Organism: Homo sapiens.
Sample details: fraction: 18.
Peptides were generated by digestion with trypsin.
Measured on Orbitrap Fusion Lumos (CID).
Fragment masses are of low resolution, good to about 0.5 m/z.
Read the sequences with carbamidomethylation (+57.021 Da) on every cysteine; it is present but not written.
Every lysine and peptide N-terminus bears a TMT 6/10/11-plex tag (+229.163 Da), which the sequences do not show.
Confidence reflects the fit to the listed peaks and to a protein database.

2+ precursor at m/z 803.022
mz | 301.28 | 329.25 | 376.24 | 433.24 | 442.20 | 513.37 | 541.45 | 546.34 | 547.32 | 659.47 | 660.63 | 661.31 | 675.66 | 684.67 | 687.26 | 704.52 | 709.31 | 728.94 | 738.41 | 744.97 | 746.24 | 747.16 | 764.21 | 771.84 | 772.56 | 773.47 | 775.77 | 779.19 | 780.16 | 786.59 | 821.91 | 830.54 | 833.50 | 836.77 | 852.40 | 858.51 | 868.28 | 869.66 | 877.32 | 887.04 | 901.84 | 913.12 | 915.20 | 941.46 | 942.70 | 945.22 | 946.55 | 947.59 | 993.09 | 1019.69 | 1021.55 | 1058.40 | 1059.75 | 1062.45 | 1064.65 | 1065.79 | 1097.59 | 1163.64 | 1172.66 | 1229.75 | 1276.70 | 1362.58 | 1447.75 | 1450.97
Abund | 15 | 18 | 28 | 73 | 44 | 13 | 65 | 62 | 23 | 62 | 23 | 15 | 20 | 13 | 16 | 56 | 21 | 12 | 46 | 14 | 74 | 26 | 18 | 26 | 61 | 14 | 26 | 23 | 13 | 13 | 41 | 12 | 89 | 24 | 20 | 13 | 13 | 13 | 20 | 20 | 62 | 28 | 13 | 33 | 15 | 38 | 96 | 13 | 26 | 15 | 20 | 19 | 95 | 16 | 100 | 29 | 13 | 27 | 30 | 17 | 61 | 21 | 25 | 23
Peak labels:
m/z 376.24: y1
m/z 433.24: y2
m/z 546.34: y3
m/z 659.47: y4
m/z 772.56: y5
m/z 901.84: y6
m/z 1064.65: y7
m/z 1163.64: y8
m/z 1276.70: y9
m/z 329.25: b1
m/z 442.20: b2
m/z 541.45: b3
m/z 704.52: b4
m/z 833.50: b5
m/z 946.55: b6
m/z 1059.75: b7
m/z 1172.66: b8
m/z 1229.75: b9
m/z 301.28: a1
m/z 513.37: a3
m/z 547.32: y3 13C
m/z 660.63: y4 13C
m/z 773.47: y5 13C
m/z 947.59: b6 13C
m/z 1065.79: y7 13C
Top hit: VLVYELLLGK
Confidence: firm
Modifications: only the fixed ones
Elemental formula: C72[13C]8H135N13[15N]2O18
Calculated mass: 1604.0319 Da
Source protein: 28S rRNA (cytosine-C(5))-methyltransferase (NSUN5, Q96P11)
Position in protein: 73-82
Species: Homo sapiens
Order not fixed by the main ion series: none